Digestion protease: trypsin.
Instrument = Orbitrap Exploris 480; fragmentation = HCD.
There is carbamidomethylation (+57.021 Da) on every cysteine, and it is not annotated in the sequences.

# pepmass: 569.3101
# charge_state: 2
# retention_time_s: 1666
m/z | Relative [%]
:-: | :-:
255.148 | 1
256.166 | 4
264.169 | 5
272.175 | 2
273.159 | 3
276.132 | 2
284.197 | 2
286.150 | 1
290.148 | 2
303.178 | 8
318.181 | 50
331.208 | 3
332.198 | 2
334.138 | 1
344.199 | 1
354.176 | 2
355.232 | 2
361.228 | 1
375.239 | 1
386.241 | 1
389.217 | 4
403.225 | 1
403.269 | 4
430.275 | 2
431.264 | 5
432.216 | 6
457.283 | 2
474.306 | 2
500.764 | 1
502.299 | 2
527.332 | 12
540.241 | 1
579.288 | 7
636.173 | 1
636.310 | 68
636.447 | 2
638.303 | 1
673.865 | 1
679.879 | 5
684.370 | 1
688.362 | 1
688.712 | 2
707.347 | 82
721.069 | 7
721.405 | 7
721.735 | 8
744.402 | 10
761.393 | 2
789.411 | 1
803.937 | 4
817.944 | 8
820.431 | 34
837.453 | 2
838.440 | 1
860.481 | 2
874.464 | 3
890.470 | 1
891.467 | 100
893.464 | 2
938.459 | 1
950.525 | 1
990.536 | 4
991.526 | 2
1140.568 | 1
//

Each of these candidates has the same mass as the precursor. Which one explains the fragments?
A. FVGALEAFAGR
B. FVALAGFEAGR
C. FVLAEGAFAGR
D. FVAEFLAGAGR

Choice B, FVALAGFEAGR.

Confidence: 0.90
Peaks accounted for:
256.166: internal-ALA
276.132: internal-AGF
284.197: internal-VAL
286.150: y3-NH3
290.148: y5^2
303.178: y3
318.181: b3
334.138: internal-GFE
354.176: y7^2
355.232: internal-VALA
389.217: internal-LAGF
403.269: a4
431.264: b4
432.216: y4
474.306: a5
502.299: b5
579.288: y5
636.310: y6
707.347: y7
820.431: y8
891.467: y9
990.536: y10